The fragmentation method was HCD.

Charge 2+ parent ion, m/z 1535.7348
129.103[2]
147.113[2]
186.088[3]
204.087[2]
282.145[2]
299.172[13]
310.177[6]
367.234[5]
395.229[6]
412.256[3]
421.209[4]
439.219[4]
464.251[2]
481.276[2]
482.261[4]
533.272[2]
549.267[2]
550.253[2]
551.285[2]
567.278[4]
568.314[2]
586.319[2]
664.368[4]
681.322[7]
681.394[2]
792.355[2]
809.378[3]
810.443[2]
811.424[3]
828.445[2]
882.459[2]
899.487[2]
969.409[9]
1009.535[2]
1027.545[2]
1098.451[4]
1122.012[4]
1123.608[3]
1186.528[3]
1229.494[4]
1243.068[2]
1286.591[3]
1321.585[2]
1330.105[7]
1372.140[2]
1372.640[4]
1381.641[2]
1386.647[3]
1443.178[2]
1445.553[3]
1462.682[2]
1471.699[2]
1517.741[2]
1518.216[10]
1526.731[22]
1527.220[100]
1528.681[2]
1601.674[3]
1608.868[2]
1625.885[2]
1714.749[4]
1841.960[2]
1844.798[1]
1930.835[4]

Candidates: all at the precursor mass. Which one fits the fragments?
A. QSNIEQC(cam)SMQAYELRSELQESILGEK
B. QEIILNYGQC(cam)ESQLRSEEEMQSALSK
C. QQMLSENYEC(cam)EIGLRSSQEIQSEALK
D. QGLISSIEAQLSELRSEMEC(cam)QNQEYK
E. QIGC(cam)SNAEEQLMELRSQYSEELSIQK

Candidate D. Matched b and y ions: 3 for A, 3 for B, 3 for C, 31 for D and 5 for E.

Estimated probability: 0.99
Fragment assignments: 129.10 -> y1-H2O, 147.11 -> y1, 186.09 -> b2, 282.15 -> b3-NH3, 299.17 -> b3, 310.18 -> y2, 395.23 -> b4-NH3, 412.26 -> b4, 421.21 -> y3-H2O, 439.22 -> y3, 481.28 -> b5-H2O, 482.26 -> b5-NH3, 549.27 -> y4-H2O, 550.25 -> y4-NH3, 567.28 -> y4, 568.31 -> b6-H2O, 586.32 -> b6, 681.32 -> y5, 681.39 -> b7-H2O, 792.36 -> y6-NH3, 809.38 -> y6, 810.44 -> b8-H2O, 811.42 -> b8-NH3, 828.45 -> b8, 882.46 -> b9-NH3, 899.49 -> b9, 969.41 -> y7, 1009.54 -> b10-H2O, 1027.55 -> b10, 1098.45 -> y8, 1122.01 -> y18++, 1123.61 -> b11-NH3, 1186.53 -> y19++, 1229.49 -> y9, 1243.07 -> y20++, 1286.59 -> y21++, 1321.59 -> y22-NH3++, 1330.11 -> y22++, 1372.14 -> b24-H2O++, 1372.64 -> b24-NH3++, 1386.65 -> y23++, 1443.18 -> y24++, 1445.55 -> y11, 1462.68 -> b25++, 1471.70 -> y25++, 1526.73 -> parent-H2O++, 1527.22 -> parent-NH3++, 1601.67 -> y12, 1608.87 -> b15-NH3, 1625.89 -> b15, 1714.75 -> y13, 1841.96 -> b17, 1930.84 -> y15